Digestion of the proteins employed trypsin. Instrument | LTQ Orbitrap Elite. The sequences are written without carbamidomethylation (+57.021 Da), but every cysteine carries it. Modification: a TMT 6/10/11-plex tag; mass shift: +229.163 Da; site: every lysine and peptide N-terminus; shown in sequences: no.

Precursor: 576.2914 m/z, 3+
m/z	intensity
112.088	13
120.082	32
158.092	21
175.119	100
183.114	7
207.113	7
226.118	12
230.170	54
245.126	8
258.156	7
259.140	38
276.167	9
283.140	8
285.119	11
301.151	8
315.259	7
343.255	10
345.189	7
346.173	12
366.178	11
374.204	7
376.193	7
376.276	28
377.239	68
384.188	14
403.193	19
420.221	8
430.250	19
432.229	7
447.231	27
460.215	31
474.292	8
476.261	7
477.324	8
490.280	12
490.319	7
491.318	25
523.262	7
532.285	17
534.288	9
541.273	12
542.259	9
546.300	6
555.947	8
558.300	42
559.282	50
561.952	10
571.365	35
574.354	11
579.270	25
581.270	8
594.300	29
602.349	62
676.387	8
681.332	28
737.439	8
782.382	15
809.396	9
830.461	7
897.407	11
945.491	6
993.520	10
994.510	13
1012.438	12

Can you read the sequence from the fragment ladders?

Precursor: m/z 576.2914; charge: 3+; neutral mass: 1725.852 Da.

y series | from C-terminus | start H2O + H+ (19.018):
y1 175.119: +156.101 = R
y3 376.193: +201.074 = maybe N + S; order not shown
y4 447.231: +71.038 = A
y5 594.300: +147.069 = F
y6 681.332: +87.032 = S
y7 782.382: +101.050 = T
y8 897.407: +115.025 = D
y9 1012.438: +115.031 = D
Taking the last y ion from MH+ leaves 714.42 = a gap (residues unknown)

b ladder, read from the N-terminal end, beginning with a proton (1.007):
b1 377.239: +376.232 = F with the terminal +229.16
b2 474.292: +97.053 = P
b3 602.349: +128.057 = Q
b5 830.461: +228.112 = maybe D + L/I, or E + V, or M + P; order not shown
b6 945.491: +115.030 = D

The complement of y 1012.438 lies 113.08 from b 602.349: L/I

Result: FPQLDDTSFA<201.074>R, incomplete where a mass is shown. Mass does not tell L from I, so L stands for either.

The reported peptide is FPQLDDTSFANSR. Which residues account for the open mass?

- NS: calculated 201.075, observed 201.074
Total: 1725.853 Da calculated, 1725.852 Da from the precursor.

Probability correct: 99%
Assignments: 112.09 is immonium R-NH3; 120.08 is immonium F; 158.09 is y1-NH3; 175.12 is y1; 230.17 is tag ion; 245.13 is y2-NH3; 376.19 is y3; 377.24 is b1; 447.23 is y4; 474.29 is b2; 574.35 is a3; 594.30 is y5; 602.35 is b3; 681.33 is y6; 782.38 is y7; 830.46 is b5; 897.41 is y8; 945.49 is b6; 1012.44 is y9